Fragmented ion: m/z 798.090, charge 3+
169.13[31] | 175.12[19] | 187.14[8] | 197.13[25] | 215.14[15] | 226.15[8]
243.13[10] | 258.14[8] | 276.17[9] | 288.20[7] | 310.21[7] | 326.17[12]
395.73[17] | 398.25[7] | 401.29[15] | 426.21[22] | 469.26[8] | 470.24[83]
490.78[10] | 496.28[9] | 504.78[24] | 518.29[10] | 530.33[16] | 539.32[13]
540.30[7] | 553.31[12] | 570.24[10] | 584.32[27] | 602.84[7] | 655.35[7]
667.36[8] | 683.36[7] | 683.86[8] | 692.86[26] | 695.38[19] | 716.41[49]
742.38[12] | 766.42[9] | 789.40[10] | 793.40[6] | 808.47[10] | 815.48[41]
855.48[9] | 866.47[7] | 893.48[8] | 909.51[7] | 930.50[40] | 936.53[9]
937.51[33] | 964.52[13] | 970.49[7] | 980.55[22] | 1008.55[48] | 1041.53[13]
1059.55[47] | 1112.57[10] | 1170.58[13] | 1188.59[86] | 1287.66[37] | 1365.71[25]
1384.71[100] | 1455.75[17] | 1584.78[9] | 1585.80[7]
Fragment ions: 1384.71 = y11 | 1188.59 = y9 | 470.24 = b4 | 716.41 = y5 | 1008.55 = b9 | 1059.55 = y8 | 815.48 = y6 | 930.50 = y7 | 1287.66 = y10 | 937.51 = b8 | 169.13 = PV-CO internal | 692.86 = y11 2+ | 197.13 = PV internal | 504.78 = b9 2+ | 980.55 = a9 | 175.12 = y1 | 695.38 = b6 | 1455.75 = y12 | 395.73 = b7-H2O 2+ | 530.33 = y4 | 215.14 = LE-CO internal | 401.29 = y3 | 539.32 = PKLEA internal | 1170.58 = y9-H2O | 1041.53 = y8-H2O | 326.17 = PVE internal | 553.31 = b10 2+ | 243.13 = LE internal | 808.47 = b7 | 789.40 = b14 2+ | 570.24 = PVEED internal | 469.26 = b8 2+ | 667.36 = b12 2+ | 683.86 = y11-H2O 2+ | 226.15 = PK internal | 288.20 = y2 | 602.84 = b11 2+ | 909.51 = a8
Sequence: TPRDPKLEAPVEEDVWEILR, secure, 99%
Mods: none | Molecular formula: C107H170N28O34 | Theoretical neutral mass: 2391.2434 Da | Intensity explained: 78% | Bonds covered: 15 of 19 | Observed mass: 2391.248 Da | Stretches of unproven order: T1-D4, P5-K6

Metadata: The sample was obtained from Sus scrofa domesticus. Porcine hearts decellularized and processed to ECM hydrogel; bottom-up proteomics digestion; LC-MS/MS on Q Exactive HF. The sample: material: decellularized heart extracellular matrix hydrogel. The proteins were cleaved with trypsin. Spectra were recorded on Q Exactive HF using HCD fragmentation.